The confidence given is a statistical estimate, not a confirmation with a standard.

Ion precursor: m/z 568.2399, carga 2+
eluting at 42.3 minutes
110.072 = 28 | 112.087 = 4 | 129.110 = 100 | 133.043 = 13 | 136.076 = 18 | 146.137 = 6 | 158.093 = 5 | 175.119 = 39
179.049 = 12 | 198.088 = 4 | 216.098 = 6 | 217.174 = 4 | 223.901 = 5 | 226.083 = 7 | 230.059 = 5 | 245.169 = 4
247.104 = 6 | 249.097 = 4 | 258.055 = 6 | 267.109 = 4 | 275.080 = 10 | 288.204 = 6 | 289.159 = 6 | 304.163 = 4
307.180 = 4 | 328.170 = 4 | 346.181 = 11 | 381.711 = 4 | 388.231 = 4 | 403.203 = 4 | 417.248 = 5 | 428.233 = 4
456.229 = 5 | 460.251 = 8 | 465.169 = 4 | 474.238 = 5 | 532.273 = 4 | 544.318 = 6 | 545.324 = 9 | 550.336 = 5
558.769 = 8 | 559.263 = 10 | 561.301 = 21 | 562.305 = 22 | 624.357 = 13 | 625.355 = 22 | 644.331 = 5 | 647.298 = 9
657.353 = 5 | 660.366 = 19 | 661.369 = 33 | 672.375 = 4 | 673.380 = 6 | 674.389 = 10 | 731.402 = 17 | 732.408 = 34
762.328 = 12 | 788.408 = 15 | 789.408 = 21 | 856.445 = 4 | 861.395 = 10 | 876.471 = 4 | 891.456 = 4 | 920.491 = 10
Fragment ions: 112.087 (immonium R-NH3), 133.043 (a1), 158.093 (y1-NH3), 175.119 (y1), 258.055 (b2-NH3), 275.080 (b2), 288.204 (y2), 417.248 (y3), 532.273 (y4), 647.298 (y5), 762.328 (y6), 861.395 (y7)
Top candidate: C[Carbamidomethyl]NVDDDELR 99%
Modifications: carbamidomethylation on C1
Molecular formula: C43H70N14O20S
Theoretical neutral mass: 1134.4612 Da
Precursor error: +3.6 ppm
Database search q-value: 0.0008
Source protein: Cullin-associated NEDD8-dissociated protein 1 (CAND1, Q86VP6)
Peptide ends: one end was not made by the enzyme

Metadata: Species: Homo sapiens. Recorded for this sample: material: brain tissue, entorhinal cortex; clinical group: Alzheimer's disease (Braak stage III-IV); extract: NAS-d3 chemical acetylation, unenriched peptides (global proteome and acetylome). The peptides result from digestion with trypsin. Mass spectrometer: Q Exactive HF. Fragmentation method: HCD.